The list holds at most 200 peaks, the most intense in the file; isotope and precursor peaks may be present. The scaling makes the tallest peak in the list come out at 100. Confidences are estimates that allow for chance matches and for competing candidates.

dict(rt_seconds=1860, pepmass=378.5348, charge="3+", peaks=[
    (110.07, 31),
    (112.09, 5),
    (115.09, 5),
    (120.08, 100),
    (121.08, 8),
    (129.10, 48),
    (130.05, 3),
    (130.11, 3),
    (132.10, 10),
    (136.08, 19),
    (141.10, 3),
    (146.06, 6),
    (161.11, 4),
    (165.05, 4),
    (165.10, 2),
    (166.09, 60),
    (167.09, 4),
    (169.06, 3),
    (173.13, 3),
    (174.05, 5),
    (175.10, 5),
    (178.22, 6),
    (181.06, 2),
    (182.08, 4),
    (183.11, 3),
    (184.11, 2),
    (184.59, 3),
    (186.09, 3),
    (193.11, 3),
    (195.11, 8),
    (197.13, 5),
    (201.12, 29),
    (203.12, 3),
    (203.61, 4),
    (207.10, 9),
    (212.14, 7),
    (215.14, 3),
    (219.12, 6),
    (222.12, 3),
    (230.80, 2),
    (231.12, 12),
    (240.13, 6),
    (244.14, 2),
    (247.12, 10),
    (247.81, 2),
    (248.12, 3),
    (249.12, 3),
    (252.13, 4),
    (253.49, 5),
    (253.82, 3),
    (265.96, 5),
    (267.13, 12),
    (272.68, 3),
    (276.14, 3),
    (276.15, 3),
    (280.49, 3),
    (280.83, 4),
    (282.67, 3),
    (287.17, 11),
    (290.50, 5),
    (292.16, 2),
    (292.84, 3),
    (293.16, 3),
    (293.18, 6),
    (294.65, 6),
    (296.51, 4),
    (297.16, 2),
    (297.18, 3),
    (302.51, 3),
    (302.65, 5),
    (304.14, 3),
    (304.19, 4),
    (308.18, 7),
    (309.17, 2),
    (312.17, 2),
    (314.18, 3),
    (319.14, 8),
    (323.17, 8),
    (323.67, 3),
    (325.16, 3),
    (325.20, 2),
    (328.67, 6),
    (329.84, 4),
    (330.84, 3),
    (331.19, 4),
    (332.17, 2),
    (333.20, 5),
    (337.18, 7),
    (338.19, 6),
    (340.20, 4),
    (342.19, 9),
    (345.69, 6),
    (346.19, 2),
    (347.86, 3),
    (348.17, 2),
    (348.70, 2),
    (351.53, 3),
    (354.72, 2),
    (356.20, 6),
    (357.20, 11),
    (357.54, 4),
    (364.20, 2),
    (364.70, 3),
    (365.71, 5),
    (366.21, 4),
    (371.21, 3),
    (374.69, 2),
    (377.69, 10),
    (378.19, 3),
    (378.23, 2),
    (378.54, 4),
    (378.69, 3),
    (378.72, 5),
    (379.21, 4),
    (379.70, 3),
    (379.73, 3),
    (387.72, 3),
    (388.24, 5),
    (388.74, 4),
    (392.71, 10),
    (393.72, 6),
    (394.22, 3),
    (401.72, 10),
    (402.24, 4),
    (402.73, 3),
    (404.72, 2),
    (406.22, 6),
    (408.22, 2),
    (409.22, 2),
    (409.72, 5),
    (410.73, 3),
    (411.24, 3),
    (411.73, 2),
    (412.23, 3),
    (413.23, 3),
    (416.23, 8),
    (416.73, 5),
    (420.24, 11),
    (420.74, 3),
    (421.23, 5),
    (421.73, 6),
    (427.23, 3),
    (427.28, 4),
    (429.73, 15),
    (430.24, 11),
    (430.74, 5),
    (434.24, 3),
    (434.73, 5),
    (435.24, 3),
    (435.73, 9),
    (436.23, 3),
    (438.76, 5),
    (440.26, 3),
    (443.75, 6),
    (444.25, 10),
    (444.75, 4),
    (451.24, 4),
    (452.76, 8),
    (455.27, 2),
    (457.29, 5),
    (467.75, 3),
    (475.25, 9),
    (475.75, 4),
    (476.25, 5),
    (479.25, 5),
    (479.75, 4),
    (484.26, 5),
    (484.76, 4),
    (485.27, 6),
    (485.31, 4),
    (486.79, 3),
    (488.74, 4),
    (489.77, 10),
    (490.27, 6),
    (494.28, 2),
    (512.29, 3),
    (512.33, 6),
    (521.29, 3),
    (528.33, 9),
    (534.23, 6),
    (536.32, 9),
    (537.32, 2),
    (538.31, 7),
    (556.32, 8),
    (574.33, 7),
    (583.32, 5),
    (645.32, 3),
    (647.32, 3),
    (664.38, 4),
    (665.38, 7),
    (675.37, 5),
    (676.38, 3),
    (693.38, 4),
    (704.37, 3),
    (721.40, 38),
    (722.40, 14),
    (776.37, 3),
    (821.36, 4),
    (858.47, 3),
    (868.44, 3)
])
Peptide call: M[+15.9949]KHGQRITF
Match probability: 0.99
Alternatives: none
Mods: oxidation on M1; Calculated monoisotopic mass: 1132.5811 Da; Backbone bonds with an ion: 6 of 8; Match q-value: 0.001; Protein: DnaJ homolog subfamily A member 2 (DNAJA2, O60884); Residues: 225-233; Organism: Homo sapiens; Observed mass: 1132.583 Da; Order taken from the database: M1-K2, R6-I7
Marked peaks:
m/z 120.08: imm F
m/z 166.09: y1
m/z 721.40: y6
m/z 110.07: imm H
m/z 429.73: y7 2+
m/z 722.40: y6 iso1
m/z 267.13: y2
m/z 430.24: y7 2+ iso1
m/z 357.20: p-CH4SO 3+
m/z 342.19: internal GQR
m/z 536.32: y4
m/z 207.10: b3 2+
m/z 121.08: imm F iso1
m/z 212.14: b2-CH4SO
m/z 485.27: y8-NH3 2+
m/z 406.22: b4-CH4SO
m/z 430.74: y7 2+ iso2
m/z 112.09: imm R-NH3
m/z 479.25: internal HGQR
m/z 357.54: p-CH4SO 3+ iso1
m/z 167.09: y1 iso1
m/z 378.54: p 3+
m/z 664.38: y5
m/z 249.12: y2-H2O
m/z 276.14: b2
m/z 434.24: b7 2+
m/z 704.37: y6-NH3
m/z 537.32: y4 iso1
m/z 455.27: internal GQRI

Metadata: Biological source: Homo sapiens. Sample details: extract: HLA-I bound peptides (immunoprecipitation). Data were acquired on peptides that had not been treated with a protease. The instrument was Orbitrap Fusion Lumos, and the fragmentation method was HCD.